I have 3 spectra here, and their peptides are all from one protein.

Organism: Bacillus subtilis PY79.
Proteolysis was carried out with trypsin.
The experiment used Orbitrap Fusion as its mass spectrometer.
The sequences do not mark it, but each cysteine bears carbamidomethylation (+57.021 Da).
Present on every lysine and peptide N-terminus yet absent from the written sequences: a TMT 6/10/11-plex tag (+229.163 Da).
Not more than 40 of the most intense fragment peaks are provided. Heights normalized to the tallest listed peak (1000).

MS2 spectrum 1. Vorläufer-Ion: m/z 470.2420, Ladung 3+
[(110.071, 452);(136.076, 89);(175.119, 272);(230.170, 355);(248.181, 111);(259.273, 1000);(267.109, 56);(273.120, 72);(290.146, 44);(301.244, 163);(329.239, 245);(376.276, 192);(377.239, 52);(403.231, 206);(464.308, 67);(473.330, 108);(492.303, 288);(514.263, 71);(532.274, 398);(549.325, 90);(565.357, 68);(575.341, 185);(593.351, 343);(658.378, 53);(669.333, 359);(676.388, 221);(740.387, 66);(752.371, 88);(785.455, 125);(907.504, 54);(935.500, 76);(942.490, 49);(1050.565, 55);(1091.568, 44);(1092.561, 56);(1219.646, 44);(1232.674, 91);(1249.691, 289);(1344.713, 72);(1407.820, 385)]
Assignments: y1 175.119; y2 290.146; y3 403.231; y4 532.274; y5 669.333; b1 329.239; b2 492.303; b3 593.351; b4 740.387; y2-NH3 273.120; y4-H2O 514.263; y6-CH4SO 752.371; b3-H2O 575.341; b4-CH4SO 676.388; b6-CH4SO 942.490; a1 301.244; a2 464.308; a3 565.357; int(HE) 267.109; imm H 110.071; imm Y 136.076; intact tag 230.170
ID: VYTM[+15.9949]HEIDR 99%

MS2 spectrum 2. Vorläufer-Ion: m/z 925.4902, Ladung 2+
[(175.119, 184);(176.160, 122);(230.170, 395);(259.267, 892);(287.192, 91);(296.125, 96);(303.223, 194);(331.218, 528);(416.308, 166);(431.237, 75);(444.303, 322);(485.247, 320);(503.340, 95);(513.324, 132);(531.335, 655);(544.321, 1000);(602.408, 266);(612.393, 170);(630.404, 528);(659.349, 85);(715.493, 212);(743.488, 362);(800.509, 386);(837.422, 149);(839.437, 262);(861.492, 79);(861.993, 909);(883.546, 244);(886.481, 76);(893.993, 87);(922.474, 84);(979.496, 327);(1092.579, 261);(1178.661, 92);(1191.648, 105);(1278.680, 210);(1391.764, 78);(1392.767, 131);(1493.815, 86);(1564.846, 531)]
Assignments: y1 175.119; y4 431.237; y5 544.321; y6 659.349; b1 331.218; b2 444.303; b3 531.335; b4 630.404; b5 743.488; b6 800.509; y8-CH4SO 839.437; b3-H2O 513.324; b4-H2O 612.393; b7-CH4SO 883.546; a1 303.223; a2 416.308; a3 503.340; a4 602.408; a5 715.493; intact tag 230.170
ID: TISVIGM[+15.9949]PM[+15.9949]DLGQAR 99%

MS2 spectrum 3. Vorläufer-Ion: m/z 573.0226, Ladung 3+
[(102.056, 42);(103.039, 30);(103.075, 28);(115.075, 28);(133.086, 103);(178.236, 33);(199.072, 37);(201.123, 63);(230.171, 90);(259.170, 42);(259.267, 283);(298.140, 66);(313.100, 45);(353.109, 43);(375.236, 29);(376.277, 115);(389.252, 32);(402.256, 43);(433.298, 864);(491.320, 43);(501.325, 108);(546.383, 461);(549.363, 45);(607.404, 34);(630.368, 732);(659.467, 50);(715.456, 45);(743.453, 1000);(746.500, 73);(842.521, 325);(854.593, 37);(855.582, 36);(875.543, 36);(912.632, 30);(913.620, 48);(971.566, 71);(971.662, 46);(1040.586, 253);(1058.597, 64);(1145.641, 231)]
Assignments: y1 376.277; y2 433.298; y3 546.383; y4 659.467; y5 746.500; y6 875.543; b2 402.256; b3 501.325; b4 630.368; b5 743.453; b6 842.521; b7 971.566; b8 1058.597; b8-H2O 1040.586; a5 715.456; int(SL) 201.123; imm E 102.056; intact tag 230.171
ID: TAVELVESLLGK 99%

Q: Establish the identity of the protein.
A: Arginase (rocF, P39138).

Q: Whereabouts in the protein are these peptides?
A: TISVIGMPMDLGQAR (4-18), VYTMHEIDR (190-198), TAVELVESLLGK (282-293).

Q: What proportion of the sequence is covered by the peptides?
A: 12% of the sequence (36 out of 296 residues).